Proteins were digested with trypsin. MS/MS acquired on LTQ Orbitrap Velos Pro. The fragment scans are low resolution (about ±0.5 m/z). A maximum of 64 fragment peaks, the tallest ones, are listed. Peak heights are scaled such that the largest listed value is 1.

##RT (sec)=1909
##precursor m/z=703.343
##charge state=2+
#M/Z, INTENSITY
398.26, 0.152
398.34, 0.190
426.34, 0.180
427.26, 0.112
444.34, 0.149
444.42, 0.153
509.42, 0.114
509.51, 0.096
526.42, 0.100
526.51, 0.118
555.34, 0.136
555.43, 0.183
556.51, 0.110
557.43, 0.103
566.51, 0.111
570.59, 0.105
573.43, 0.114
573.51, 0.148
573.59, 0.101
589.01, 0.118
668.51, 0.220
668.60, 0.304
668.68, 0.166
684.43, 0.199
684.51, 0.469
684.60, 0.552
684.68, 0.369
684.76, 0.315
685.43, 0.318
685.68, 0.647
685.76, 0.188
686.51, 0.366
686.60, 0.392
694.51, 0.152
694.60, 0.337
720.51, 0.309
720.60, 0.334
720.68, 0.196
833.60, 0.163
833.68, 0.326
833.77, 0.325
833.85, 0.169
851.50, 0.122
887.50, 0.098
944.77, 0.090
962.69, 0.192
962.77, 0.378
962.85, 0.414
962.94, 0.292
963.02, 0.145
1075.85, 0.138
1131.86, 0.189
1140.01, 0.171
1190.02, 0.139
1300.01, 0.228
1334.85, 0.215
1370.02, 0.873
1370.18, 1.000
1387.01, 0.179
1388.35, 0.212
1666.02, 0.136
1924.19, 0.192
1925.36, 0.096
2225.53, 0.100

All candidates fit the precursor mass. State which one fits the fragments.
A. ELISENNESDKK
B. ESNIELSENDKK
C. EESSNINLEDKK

B, peptide ESNIELSENDKK.

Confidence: high
Peak annotations: y8 962.85, parent-H2O++ 694.60, y6 720.60, y7 833.68, b6-H2O 668.60, b10 1131.86, b5-H2O 555.43, b4-H2O 426.34, b4 444.42, b5 573.51, y10 1190.02, y9 1075.85, y8-H2O 944.77